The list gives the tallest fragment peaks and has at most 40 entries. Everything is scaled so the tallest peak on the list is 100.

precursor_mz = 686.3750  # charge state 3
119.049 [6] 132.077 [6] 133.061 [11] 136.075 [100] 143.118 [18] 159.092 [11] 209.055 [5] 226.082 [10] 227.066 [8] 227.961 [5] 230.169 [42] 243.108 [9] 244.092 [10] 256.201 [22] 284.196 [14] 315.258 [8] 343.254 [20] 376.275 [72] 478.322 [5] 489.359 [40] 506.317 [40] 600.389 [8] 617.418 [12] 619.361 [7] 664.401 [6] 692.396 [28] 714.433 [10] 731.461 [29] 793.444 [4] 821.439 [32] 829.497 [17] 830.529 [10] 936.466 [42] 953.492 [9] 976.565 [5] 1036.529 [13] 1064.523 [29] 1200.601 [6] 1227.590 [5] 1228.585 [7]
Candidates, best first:
  (+229.16)-LYWEDQYVNQIK(+229.16): firm
Mods: a TMT 6/10/11-plex tag on the N-terminus and a TMT 6/10/11-plex tag on K12 | Mass error: -0.2 ppm | Intensity explained: 81% | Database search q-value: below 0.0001 | Protein: E1 ubiquitin-activating enzyme (Uba1, Q8T0L3) | Residues: 847-858 | Organism: Drosophila melanogaster | Observed mass: 2056.103 Da | Residues whose order the peaks leave open: none
Ion assignments:
* 136.075 = imm Y
* 159.092 = imm W
* 230.169 = tag ion
* 243.108 = int NQ
* 244.092 = int DQ
* 315.258 = a1
* 343.254 = b1
* 376.275 = y1
* 478.322 = a2
* 489.359 = y2
* 506.317 = b2
* 600.389 = y3-17
* 617.418 = y3
* 664.401 = a3
* 692.396 = b3
* 714.433 = y4-17
* 731.461 = y4
* 793.444 = a4
* 821.439 = b4
* 830.529 = y5
* 936.466 = b5
* 976.565 = y6-17
* 1036.529 = a6
* 1064.523 = b6
* 1227.590 = b7
* 1228.585 = b7 isotope

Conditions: Material from Drosophila melanogaster was analysed. The sample: material: embryos; time: 18-24 h after egg laying; extract: anti-HA immunoprecipitation; mixed conditions: BRWD3-HA IP and Oregon-R control IP, 3 replicates each. Cleaved with trypsin. Peptides were fragmented with HCD and the spectra were recorded on Orbitrap Fusion.